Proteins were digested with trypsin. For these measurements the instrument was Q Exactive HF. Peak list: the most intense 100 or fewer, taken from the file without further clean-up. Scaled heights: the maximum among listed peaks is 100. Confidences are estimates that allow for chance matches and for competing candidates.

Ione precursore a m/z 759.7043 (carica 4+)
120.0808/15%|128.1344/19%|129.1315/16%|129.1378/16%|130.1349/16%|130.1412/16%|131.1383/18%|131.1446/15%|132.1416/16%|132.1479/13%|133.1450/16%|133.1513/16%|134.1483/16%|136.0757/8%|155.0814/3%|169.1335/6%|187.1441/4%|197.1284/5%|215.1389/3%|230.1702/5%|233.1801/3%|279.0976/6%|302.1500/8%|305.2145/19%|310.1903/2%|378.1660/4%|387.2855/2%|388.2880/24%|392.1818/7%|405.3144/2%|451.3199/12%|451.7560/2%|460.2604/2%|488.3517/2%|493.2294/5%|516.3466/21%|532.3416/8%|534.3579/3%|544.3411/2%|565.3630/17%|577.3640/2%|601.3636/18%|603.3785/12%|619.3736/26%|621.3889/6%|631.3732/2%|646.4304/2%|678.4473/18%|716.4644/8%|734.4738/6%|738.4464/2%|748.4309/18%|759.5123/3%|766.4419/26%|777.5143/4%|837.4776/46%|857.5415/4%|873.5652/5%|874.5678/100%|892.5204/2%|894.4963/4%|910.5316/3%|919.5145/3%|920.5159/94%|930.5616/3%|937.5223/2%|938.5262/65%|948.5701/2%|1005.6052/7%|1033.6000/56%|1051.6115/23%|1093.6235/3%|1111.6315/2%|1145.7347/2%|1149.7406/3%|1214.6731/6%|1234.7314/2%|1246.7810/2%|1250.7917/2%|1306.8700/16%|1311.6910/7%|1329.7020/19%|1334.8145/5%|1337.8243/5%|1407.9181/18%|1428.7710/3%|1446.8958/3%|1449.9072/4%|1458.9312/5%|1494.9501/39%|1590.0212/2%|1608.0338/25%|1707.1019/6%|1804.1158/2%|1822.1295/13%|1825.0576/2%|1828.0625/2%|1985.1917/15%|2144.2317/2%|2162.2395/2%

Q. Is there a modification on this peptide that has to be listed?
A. Yes. The peptide carries the following: a TMTpro tag on the N-terminus, a TMTpro tag on K14 and a TMTpro tag on K19.

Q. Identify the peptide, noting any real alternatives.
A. (tmtpro)-NLSFATIYDVLSTK(tmtpro)PVLNK(tmtpro), 99%

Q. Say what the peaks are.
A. 120.0808 imm F; 128.1344 tag reporter; 129.1315 tag reporter; 129.1378 tag reporter; 130.1349 tag reporter; 130.1412 tag reporter; 131.1383 tag reporter; 131.1446 tag reporter; 132.1416 tag reporter; 132.1479 tag reporter; 133.1450 tag reporter; 133.1513 tag reporter; 134.1483 tag reporter; 136.0757 imm Y; 169.1335 int. PV-CO; 187.1441 int. TI-CO; 197.1284 int. PV; 215.1389 int. TI; 279.0976 int. YD; 305.2145 tag ion; 378.1660 int. YDV; 392.1818 int. IYD; 451.3199 y1; 493.2294 int. TIYD; 516.3466 int. TK(tmtpro)-H2O; 532.3416 b2; 534.3579 int. TK(tmtpro); 565.3630 y2; 601.3636 b3-H2O; 603.3785 int. STK(tmtpro)-H2O; 619.3736 b3; 621.3889 int. STK(tmtpro); 678.4473 y3; 734.4738 int. LSTK(tmtpro); 738.4464 a4; 748.4309 b4-H2O; 766.4419 b4; 777.5143 y4; 837.4776 b5; 857.5415 y5-NH3; 874.5678 y5; 910.5316 a6; 920.5159 b6-H2O; 938.5262 b6; 1033.6000 b7-H2O; 1051.6115 b7; 1214.6731 b8; 1306.8700 y6; 1311.6910 b9-H2O; 1329.7020 b9; 1407.9181 y7; 1428.7710 b10; 1494.9501 y8; 1590.0212 y9-H2O; 1608.0338 y9; 1707.1019 y10; 1804.1158 y11-H2O; 1822.1295 y11; 1985.1917 y12; 2144.2317 b14-H2O; 2162.2395 b14

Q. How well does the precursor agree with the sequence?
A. Referenced to the computed m/z of 759.7045, the error is -0.2 ppm.

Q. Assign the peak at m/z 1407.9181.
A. m/z 1407.9181: y7, the last 7 residues (TKPVLNK), charge 1+.

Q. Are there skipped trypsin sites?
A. Count: 0.